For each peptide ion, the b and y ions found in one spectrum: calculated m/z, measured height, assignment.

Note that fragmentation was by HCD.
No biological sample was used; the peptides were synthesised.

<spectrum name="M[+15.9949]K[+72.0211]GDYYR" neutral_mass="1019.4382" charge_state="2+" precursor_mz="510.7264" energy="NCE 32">
<mz>175.12 337.15 338.18 348.16 405.18 437.21 501.25 520.21 616.27 673.29 683.27 846.33 873.41</mz>
<i>24 1 21 13 3 9 33 3 23 100 2 1 16</i>
<annotation>"y1" "y5^2" "y2" "b2" "b3" "y6^2" "y3" "b4" "y4" "y5" "b5" "b6" "y6"</annotation>
</spectrum>

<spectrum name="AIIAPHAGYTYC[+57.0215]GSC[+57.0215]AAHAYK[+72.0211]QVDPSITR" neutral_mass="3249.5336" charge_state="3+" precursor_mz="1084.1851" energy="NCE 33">
<mz>175.12 185.13 276.17 298.21 369.25 573.34 674.40 688.36 787.43 915.49 1115.61 1278.67 1349.71 1486.76</mz>
<i>9 16 2 18 4 100 3 7 3 7 9 15 15 11</i>
<annotation>"y1" "b2" "y2" "b3" "b4" "y5" "b7" "y6" "y7" "y8" "y9" "y10" "y11" "y12"</annotation>
</spectrum>

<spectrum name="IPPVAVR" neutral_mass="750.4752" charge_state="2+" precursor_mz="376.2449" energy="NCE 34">
<mz>175.12 211.14 271.18 274.19 319.70 345.22 444.29 541.35 638.40</mz>
<i>18 4 25 1 21 13 13 100 8</i>
<annotation>"y1" "b2" "y5^2" "y2" "y6^2" "y3" "y4" "y5" "y6"</annotation>
</spectrum>

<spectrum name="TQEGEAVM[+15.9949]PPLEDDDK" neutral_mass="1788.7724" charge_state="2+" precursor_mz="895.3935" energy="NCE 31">
<mz>147.11 230.11 262.14 359.16 377.17 416.18 492.19 616.26 734.32 780.84 844.87 862.36 1169.55 1174.53 1413.62 1528.65 1643.67</mz>
<i>58 1 100 5 48 1 32 21 1 1 1 1 2 23 4 7 2</i>
<annotation>"y1" "b2" "y2" "b3" "y3" "b4" "y4" "b6" "y6" "y14^2" "y15^2" "b8" "b11" "y10" "b13" "b14" "b15"</annotation>
</spectrum>